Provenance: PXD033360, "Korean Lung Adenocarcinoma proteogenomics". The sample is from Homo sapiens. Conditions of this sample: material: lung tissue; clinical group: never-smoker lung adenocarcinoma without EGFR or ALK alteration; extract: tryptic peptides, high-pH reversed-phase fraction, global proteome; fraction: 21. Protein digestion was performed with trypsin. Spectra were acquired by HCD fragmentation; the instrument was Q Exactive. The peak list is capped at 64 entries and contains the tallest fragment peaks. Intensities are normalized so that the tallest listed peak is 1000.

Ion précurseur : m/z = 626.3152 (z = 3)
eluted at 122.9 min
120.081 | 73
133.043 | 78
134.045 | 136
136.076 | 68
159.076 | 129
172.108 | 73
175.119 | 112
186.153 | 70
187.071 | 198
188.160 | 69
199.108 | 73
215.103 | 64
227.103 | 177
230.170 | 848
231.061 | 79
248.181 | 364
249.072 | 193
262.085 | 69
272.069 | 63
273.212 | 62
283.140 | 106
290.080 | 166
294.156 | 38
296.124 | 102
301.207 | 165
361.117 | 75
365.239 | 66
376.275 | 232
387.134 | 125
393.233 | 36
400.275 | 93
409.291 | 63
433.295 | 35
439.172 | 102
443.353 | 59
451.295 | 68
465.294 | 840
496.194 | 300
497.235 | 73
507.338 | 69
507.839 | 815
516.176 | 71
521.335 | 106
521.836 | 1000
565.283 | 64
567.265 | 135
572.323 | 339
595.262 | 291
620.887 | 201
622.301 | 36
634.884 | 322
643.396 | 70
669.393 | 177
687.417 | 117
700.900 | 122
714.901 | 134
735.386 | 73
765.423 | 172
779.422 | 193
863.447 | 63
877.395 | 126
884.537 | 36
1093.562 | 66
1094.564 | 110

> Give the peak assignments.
{"133.043": "immonium C(cam)", "134.045": "y1", "230.170": "whole tag", "231.061": "y2-H2O", "249.072": "y2", "273.212": "a1", "301.207": "b1", "361.117": "internal C(cam)EA", "387.134": "internal PEC(cam)", "400.275": "b2", "465.294": "b5++", "516.176": "internal PEC(cam)E", "521.836": "b6++", "572.323": "b4", "634.884": "b8++", "643.396": "internal GDK(tmt)L", "714.901": "b9++", "779.422": "b10++", "863.447": "b12-H2O++"}

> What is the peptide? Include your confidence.
(tmt)-AVGDK(tmt)LPEC(cam)EADD
Estimated confidence: very high

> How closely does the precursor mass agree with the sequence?
theoretical_mz=626.3169; error=-2.8 ppm.